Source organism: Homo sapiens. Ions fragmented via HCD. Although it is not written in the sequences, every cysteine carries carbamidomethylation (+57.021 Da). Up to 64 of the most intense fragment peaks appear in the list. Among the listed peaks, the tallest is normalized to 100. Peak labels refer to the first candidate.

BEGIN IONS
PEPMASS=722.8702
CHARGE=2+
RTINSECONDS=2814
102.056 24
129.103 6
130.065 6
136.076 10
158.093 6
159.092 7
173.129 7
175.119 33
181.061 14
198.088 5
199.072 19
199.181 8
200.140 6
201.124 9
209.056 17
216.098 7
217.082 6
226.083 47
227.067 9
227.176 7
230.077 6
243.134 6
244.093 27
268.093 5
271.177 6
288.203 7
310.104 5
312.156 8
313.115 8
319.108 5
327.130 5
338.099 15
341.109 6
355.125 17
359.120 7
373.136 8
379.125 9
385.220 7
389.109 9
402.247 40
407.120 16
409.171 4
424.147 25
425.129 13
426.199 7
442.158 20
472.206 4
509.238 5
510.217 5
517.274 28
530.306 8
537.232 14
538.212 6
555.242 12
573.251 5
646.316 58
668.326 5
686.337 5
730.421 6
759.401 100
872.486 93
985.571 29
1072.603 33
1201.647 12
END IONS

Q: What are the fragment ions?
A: y1 +R (175.12), y2 +I (288.20), y3 +N (402.25), y4 +D (517.27), y5 +E (646.32), y6 +L (759.40), y7 +L (872.49), y8 +L (985.57), y9 +S (1072.60), y10 +E (1201.65), b2 +EN (244.09), b3 +E (373.14), b5 +SL (573.25), b6 +L (686.34), y1-NH3 (158.09), y2-NH3 (271.18), y3-NH3 (385.22), b2-H2O (226.08), b2-NH3 (227.07), b3-H2O (355.13), b4-H2O (442.16), b5-H2O (555.24), b6-H2O (668.33), a1 (102.06), a2 (216.10), internal SL-CO (173.13), internal ES-H2O (199.07), internal LL-CO (199.18), internal SL (201.12), internal ES (217.08), internal LL (227.18), internal DN (230.08), internal LE (243.13), internal EDN-H2O (341.11), internal EDN (359.12), internal LEDN (472.21)

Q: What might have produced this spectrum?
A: ENESLLLEDNIR 0.99